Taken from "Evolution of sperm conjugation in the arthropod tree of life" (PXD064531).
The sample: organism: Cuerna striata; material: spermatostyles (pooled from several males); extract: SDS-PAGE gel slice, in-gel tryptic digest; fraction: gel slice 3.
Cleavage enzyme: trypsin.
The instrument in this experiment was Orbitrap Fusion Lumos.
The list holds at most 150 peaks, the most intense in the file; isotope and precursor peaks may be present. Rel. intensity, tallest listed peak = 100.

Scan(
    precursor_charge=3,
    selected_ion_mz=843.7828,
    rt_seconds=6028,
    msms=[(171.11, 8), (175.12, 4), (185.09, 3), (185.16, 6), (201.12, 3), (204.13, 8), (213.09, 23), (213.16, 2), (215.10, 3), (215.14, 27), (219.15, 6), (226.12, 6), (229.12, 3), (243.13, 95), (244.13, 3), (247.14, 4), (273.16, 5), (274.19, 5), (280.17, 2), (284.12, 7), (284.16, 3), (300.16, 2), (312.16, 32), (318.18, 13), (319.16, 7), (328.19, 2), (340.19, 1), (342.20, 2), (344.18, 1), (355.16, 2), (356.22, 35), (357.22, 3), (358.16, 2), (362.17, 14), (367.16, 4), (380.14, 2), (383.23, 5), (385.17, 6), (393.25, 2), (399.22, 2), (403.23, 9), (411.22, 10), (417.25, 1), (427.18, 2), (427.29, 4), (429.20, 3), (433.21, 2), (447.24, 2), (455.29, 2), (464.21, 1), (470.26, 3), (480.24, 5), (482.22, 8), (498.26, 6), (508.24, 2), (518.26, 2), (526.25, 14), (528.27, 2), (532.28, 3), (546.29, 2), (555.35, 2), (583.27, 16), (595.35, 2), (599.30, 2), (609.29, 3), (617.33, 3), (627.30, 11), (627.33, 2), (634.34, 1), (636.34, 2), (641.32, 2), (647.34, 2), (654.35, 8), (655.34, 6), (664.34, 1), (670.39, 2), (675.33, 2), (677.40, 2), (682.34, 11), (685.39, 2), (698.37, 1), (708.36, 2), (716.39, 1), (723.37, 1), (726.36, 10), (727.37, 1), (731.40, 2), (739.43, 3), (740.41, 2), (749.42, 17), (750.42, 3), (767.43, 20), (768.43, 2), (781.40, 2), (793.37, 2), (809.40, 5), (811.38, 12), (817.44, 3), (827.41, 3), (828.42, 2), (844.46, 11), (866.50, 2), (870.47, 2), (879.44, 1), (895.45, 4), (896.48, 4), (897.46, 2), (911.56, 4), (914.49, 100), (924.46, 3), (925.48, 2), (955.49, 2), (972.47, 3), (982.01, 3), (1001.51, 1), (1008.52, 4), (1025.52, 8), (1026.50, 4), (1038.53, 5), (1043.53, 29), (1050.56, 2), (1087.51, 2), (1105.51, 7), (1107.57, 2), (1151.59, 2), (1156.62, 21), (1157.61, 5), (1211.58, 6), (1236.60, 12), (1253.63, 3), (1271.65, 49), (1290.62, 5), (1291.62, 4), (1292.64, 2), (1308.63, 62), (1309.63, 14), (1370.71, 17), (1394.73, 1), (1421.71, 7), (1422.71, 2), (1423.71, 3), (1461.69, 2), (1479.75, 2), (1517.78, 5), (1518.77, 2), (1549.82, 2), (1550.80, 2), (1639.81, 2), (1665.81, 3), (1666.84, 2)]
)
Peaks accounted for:
- 243.13: b2
- 1308.63: y12
- 356.22: b3
- 312.16: VPD internal
- 215.14: a2
- 583.27: y5
- 526.25: PDVVD internal
- 1309.63: y12 iso1
- 811.38: y7
- 627.30: PGETIE internal
- 682.34: y6
- 411.22: VPDV internal
- 654.35: PDVVDK internal
- 1025.52: y9
- 482.22: y4
- 204.13: y2
- 284.12: PGE internal
- 319.16: y3
- 1421.71: y13
- 385.17: PGET internal
- 1211.58: y11
- 498.26: PGETI internal
- 1290.62: y12-H2O
- 427.29: a4
- 1291.62: y12-H2O iso1
- 429.20: DVVD internal
- 244.13: b2 iso1
- 357.22: b3 iso1
- 924.46: y8
- 1423.71: y13 iso2
- 380.14: TYD internal
- 793.37: y7-H2O
- 342.20: ELV internal
- 1549.82: y14
- 1422.71: y13 iso1
- 455.29: b4
- 464.21: y4-H2O
Ranking:
  LELVPDVVDKLPGETIEVTYDGK (confidence 0.99)
Modified residues: none
Calculated mass: 2528.3262 Da
Error: +0.2 ppm
Bond coverage: 15 of 22
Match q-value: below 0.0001
Precursor neutral mass: 2528.327 Da
Order not shown by the fragments: L1-E2, P5-D9, G13-E14, G22-K23